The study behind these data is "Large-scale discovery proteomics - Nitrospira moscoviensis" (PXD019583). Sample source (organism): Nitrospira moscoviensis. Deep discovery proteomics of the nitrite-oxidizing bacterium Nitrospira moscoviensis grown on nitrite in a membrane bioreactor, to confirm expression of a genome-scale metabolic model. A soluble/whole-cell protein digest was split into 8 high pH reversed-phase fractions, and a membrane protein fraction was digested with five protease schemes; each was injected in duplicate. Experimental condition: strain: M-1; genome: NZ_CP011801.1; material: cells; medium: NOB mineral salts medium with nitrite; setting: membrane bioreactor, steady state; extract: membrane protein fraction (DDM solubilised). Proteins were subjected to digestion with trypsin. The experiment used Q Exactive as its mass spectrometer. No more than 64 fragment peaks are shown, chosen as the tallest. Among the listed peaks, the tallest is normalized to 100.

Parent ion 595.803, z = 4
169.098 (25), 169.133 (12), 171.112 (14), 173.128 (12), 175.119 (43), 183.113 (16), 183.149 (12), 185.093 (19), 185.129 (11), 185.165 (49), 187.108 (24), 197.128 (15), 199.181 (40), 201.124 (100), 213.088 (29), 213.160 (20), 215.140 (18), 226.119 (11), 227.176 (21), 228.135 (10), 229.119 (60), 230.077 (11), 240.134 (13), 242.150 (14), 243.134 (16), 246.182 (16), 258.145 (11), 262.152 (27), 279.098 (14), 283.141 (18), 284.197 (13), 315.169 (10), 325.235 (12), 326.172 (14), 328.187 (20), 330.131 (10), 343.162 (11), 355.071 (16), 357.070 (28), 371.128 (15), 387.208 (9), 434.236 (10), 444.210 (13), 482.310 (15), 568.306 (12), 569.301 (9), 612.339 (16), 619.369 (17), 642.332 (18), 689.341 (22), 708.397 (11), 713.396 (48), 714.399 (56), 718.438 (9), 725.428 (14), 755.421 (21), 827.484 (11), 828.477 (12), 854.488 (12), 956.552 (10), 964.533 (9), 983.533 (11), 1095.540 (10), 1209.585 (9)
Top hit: LLGVDNLYDPANMDMVHHVVK
Confidence: near certain
Modifications: none | Intensity explained: 18% | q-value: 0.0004 | Source protein: Protein translocase subunit SecA (secA, A0A0K2G7Q5) | Position in protein: 293-313 | Neutral mass: 2379.183 Da
Peak labels: 246.18 (y(2)); 173.13 (y(3)²⁺); 482.31 (y(4)); 619.37 (y(5)); 718.44 (y(6)); 1095.54 (y(9)); 1209.59 (y(10)); 689.34 (y(12)²⁺); 227.18 (b(2)); 284.20 (b(3)); 612.34 (b(6)); 725.43 (b(7)); 708.40 (b(7)-NH3); 199.18 (a(2))